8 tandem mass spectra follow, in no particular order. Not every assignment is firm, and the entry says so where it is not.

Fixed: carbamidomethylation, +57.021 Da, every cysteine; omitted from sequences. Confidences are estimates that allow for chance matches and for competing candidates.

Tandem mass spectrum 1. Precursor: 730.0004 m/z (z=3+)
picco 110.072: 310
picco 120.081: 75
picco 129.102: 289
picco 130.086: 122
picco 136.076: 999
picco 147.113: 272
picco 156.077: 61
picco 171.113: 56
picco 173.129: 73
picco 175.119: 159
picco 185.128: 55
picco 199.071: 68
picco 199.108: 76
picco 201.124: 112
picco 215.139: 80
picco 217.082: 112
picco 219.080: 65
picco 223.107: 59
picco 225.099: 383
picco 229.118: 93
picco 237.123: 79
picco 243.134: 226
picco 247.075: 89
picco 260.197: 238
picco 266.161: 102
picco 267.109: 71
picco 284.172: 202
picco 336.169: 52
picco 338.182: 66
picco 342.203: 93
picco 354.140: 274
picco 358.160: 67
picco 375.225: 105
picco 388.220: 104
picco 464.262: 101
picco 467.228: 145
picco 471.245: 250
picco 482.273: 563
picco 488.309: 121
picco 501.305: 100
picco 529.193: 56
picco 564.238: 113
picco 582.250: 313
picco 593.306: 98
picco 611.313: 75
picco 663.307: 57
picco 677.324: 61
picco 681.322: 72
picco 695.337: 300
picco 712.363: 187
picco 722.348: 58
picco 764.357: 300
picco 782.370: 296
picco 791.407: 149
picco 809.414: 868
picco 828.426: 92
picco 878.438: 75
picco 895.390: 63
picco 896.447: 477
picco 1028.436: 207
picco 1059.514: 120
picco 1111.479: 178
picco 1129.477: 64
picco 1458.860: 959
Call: SHELDLSMDTYSPTEPTHK
Conf.: almost certain, 99%
Also possible: none found
Fragment annotation: [(110.07, "immonium H"), (129.10, "y1-H2O"), (130.09, "y1-NH3"), (136.08, "immonium Y"), (147.11, "y1"), (171.11, "int PT-CO"), (173.13, "int LS-CO"), (199.07, "int DT-H2O"), (199.11, "int PT"), (201.12, "int LS"), (215.14, "int EL-CO"), (217.08, "int DT"), (219.08, "int SM"), (225.10, "b2"), (229.12, "int LD"), (243.13, "int EL"), (247.08, "int MD"), (266.16, "y2-H2O"), (267.11, "int HE"), (284.17, "y2"), (336.17, "int PTH"), (342.20, "int LDL"), (354.14, "b3"), (358.16, "int ELD"), (464.26, "y4-H2O"), (467.23, "b4"), (471.25, "int ELDL"), (482.27, "y4"), (564.24, "b5-H2O"), (582.25, "b5"), (593.31, "y5-H2O"), (611.31, "y5"), (663.31, "int PTEPTH"), (677.32, "b6-H2O"), (695.34, "b6"), (712.36, "y6"), (764.36, "b7-H2O"), (782.37, "b7"), (791.41, "y7-H2O"), (809.41, "y7"), (878.44, "y8-H2O"), (895.39, "b8-H2O"), (896.45, "y8"), (1028.44, "b9"), (1059.51, "y9"), (1111.48, "b10-H2O"), (1129.48, "b10")]

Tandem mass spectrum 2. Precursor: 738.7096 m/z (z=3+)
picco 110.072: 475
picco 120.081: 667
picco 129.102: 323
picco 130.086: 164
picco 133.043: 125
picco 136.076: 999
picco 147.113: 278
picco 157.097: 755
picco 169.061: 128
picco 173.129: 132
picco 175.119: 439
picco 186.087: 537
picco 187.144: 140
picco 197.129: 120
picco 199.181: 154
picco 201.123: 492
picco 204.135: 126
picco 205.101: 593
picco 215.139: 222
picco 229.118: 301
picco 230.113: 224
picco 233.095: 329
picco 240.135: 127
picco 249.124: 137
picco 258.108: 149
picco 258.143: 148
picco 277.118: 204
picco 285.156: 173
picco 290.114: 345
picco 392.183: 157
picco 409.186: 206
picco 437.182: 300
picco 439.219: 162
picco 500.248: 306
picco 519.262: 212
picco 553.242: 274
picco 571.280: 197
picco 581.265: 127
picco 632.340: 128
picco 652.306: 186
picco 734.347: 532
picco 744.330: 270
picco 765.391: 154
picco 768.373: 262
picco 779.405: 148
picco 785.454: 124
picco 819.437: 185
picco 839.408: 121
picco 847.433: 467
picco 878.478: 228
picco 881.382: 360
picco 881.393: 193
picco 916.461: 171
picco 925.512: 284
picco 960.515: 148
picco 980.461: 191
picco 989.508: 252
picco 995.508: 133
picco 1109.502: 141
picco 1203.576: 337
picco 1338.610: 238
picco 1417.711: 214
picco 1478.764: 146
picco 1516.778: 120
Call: ANVENGLVTLSEAHFSELQR
Conf.: highly likely, 90%
Also possible: none found
Fragment annotation: [(110.07, "immonium H"), (120.08, "immonium F"), (169.06, "b2-NH3"), (175.12, "y1"), (186.09, "b2"), (285.16, "b3"), (632.34, "y5"), (779.41, "y6"), (916.46, "y7"), (1203.58, "y10"), (1417.71, "y12"), (1516.78, "y13")]

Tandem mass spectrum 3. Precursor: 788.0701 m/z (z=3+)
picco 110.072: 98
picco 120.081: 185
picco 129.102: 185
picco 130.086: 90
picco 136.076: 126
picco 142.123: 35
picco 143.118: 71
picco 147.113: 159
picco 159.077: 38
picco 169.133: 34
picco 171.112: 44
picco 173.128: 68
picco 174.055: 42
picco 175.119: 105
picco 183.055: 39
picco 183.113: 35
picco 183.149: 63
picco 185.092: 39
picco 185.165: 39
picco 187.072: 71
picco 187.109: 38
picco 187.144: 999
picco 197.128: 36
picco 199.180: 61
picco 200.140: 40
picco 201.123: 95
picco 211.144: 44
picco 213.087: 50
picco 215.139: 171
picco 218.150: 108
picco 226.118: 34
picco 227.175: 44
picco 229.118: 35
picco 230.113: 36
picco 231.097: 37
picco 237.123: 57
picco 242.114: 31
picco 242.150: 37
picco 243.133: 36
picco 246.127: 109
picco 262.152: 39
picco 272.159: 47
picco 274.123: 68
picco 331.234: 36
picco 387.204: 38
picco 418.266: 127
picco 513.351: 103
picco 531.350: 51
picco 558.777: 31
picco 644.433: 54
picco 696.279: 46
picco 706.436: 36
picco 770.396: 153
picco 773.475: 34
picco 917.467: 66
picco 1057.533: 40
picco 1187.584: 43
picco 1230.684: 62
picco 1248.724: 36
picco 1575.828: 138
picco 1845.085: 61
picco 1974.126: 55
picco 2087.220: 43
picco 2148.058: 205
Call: TIGEETEEDKETQDILLSLAK
Conf.: highly likely, 90%
Also possible: none found
Fragment annotation: [(129.10, "y1-H2O"), (130.09, "y1-NH3"), (143.12, "int IG-CO"), (147.11, "y1"), (159.08, "int GE-CO"), (171.11, "int IG"), (187.07, "int GE"), (187.14, "a2"), (197.13, "b2-H2O"), (199.18, "int IL-CO"), (200.14, "y2-H2O"), (201.12, "y2-NH3"), (213.09, "int ET-H2O"), (215.14, "b2"), (218.15, "y2"), (227.18, "int IL"), (229.12, "int DI"), (230.11, "int TQ"), (231.10, "int ET"), (272.16, "b3"), (331.23, "y3"), (418.27, "y4"), (531.35, "y5"), (644.43, "y6"), (1230.68, "y11"), (2148.06, "y19")]

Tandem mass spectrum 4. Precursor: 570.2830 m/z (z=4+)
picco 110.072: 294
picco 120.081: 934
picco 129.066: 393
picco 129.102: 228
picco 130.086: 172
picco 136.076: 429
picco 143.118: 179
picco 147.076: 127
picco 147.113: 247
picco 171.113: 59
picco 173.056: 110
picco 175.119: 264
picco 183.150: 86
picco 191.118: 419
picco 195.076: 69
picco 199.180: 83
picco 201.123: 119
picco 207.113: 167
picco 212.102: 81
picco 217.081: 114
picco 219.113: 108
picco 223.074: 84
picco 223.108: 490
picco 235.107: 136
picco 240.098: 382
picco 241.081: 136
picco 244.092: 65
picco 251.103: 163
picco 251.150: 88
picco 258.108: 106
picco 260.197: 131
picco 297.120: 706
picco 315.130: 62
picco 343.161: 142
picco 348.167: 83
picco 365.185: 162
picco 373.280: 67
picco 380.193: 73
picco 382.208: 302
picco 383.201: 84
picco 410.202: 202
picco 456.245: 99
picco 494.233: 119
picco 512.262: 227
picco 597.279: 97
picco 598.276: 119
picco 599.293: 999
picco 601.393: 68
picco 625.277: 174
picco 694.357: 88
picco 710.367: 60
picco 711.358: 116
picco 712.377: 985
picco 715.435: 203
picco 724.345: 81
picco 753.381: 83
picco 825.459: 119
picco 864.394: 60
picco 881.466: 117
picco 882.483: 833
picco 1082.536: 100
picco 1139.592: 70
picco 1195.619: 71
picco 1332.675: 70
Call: AFSYAYLEHLLTDKSEFDK isolated at M+1
Conf.: highly likely, 90%
Also possible: none found
Fragment annotation: [(110.07, "immonium H"), (120.08, "immonium F"), (129.10, "y1-H2O"), (130.09, "y1-NH3"), (136.08, "immonium Y"), (147.11, "y1"), (191.12, "a2"), (219.11, "b2"), (380.19, "int LEH"), (625.28, "y5"), (753.38, "y6"), (1082.54, "y9"), (1195.62, "y10"), (1332.68, "y11")]

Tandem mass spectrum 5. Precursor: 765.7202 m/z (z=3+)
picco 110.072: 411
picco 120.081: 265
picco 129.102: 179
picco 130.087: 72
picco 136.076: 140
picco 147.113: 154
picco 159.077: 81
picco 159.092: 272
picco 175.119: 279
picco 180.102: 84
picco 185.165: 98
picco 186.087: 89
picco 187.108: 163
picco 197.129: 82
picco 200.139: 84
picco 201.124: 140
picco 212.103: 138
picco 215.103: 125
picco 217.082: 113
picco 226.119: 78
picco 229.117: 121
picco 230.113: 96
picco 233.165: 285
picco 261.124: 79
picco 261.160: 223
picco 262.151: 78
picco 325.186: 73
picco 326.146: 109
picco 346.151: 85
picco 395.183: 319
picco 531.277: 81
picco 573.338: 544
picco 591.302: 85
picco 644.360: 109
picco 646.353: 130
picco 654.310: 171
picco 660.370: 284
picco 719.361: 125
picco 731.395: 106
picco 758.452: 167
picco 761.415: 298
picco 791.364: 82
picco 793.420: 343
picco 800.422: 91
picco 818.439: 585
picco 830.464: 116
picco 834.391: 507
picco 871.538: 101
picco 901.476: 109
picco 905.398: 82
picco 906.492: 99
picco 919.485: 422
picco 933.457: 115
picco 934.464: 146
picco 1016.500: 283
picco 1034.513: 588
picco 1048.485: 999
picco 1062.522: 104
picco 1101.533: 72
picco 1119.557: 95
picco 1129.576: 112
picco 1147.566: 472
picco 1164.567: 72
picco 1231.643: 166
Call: WAHPVQDVDVLDTGTSPTLSR isolated at M+1
Conf.: almost certain, 99%
Also possible: none found
Fragment annotation: [(110.07, "immonium H"), (159.08, "int TG"), (159.09, "immonium W"), (175.12, "y1"), (187.11, "int DV-CO"), (197.13, "int PV"), (201.12, "int LS"), (215.10, "int DV"), (217.08, "int DT"), (229.12, "int LD"), (262.15, "y2"), (325.19, "int PVQ"), (395.18, "b3"), (573.34, "y5"), (591.30, "b5"), (654.31, "int PVQDVD"), (660.37, "y6"), (719.36, "b6"), (761.42, "y7"), (800.42, "y8-H2O"), (818.44, "y8"), (834.39, "b7"), (901.48, "y9-H2O"), (919.49, "y9"), (933.46, "b8"), (934.46, "b8 isotope"), (1016.50, "y10-H2O"), (1034.51, "y10"), (1048.49, "b9"), (1119.56, "a10"), (1129.58, "y11-H2O"), (1147.57, "b10")]

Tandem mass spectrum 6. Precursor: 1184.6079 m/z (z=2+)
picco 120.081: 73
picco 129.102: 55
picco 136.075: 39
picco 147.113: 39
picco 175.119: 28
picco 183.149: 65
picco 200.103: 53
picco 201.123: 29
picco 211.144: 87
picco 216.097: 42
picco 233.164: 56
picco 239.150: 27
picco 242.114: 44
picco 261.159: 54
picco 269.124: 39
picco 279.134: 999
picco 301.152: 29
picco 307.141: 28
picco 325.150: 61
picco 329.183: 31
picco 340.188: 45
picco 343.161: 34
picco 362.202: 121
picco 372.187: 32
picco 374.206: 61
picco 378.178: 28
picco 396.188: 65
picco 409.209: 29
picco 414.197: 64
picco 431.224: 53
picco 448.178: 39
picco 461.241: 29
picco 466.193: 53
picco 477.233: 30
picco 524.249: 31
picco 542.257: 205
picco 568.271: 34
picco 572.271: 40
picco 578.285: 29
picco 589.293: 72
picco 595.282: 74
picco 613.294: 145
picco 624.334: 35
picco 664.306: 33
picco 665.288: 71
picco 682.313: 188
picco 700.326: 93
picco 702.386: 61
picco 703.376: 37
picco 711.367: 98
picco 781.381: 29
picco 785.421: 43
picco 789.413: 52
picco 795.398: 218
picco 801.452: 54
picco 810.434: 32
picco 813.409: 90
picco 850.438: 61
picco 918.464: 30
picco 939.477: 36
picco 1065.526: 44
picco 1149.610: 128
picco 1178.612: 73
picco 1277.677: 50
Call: FIESPLYSQLVPGSTAQASIPY
Conf.: highly likely, 85%
Also possible: other, less likely, 15%
Fragment annotation: [(120.08, "immonium F"), (136.08, "immonium Y"), (233.16, "a2"), (242.11, "int PGS"), (261.16, "b2"), (279.13, "y2"), (301.15, "int TAQ"), (329.18, "int SQL"), (343.16, "int PGST"), (362.20, "a3"), (372.19, "b3-H2O"), (374.21, "y3-H2O"), (414.20, "int PGSTA"), (461.24, "y4-H2O"), (477.23, "b4"), (542.26, "int PGSTAQ"), (589.29, "int PLYSQ"), (702.39, "int PLYSQL"), (850.44, "b7"), (1065.53, "b9"), (1178.61, "b10"), (1277.68, "b11")]

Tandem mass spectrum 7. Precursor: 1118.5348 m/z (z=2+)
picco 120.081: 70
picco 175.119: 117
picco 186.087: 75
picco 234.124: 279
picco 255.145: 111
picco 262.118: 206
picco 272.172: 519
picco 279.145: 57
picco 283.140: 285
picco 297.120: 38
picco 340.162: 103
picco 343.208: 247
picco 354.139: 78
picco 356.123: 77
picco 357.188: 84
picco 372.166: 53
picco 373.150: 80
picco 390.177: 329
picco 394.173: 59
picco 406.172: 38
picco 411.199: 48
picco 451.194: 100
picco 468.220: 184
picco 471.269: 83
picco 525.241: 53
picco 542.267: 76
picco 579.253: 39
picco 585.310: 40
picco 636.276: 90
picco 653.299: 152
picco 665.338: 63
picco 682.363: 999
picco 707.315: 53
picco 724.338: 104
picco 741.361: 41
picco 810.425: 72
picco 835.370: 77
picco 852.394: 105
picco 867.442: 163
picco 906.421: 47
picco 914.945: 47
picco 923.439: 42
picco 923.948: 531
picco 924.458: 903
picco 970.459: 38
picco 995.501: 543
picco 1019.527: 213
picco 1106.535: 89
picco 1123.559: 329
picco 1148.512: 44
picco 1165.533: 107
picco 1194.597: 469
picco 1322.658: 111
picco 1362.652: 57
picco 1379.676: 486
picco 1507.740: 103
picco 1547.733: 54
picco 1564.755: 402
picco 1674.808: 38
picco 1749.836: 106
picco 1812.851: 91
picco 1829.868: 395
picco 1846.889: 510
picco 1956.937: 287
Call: NFQPGQGQGQAQAGGQPNQAPR
Conf.: more likely than not, 75%
Also possible: other, less likely, 25%
Fragment annotation: [(120.08, "immonium F"), (175.12, "y1"), (186.09, "int GQ"), (234.12, "a2"), (255.15, "y2-NH3"), (262.12, "b2"), (272.17, "y2"), (283.14, "int QPG"), (340.16, "int QPN"), (343.21, "y3"), (372.17, "b3-H2O"), (373.15, "b3-NH3"), (390.18, "b3"), (411.20, "int QPGQ"), (468.22, "int QPNQ"), (471.27, "y4"), (525.24, "int PGQGQG"), (585.31, "y5"), (665.34, "y6-NH3"), (682.36, "y6"), (810.43, "y7"), (867.44, "y8"), (923.95, "y19^2+"), (924.46, "y9"), (995.50, "y10"), (1106.54, "y11-NH3"), (1123.56, "y11"), (1194.60, "y12"), (1322.66, "y13"), (1362.65, "y14-NH3"), (1379.68, "y14"), (1507.74, "y15"), (1547.73, "y16-NH3"), (1564.76, "y16"), (1749.84, "y18"), (1829.87, "y19-NH3"), (1846.89, "y19")]

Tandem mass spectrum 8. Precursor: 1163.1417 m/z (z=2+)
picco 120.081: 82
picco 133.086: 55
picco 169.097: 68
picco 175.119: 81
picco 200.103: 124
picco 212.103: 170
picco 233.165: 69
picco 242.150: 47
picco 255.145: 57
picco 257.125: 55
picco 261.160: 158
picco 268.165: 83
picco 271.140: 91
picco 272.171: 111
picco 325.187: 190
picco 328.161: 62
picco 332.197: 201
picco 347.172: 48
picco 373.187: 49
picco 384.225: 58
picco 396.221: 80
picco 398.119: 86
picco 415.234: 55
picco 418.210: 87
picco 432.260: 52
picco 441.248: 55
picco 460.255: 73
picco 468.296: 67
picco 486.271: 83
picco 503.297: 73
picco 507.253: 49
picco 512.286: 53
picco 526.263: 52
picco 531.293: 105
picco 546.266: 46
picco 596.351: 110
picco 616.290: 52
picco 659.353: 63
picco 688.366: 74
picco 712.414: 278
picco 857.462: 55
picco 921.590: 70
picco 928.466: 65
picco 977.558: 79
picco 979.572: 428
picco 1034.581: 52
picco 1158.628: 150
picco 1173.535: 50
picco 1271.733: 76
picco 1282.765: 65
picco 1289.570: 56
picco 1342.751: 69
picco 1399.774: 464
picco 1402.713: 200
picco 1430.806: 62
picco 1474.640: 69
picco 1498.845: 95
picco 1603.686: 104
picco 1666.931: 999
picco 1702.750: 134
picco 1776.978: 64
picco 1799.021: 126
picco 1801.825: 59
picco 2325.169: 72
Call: unidentified

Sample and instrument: Species listed for the study: Spodoptera frugiperda and Trichoplusia ni. Proteins were proteolysed with trypsin. These are deconvoluted peaks, so an ion of higher charge, the precursor included, can appear at its 1+ m/z.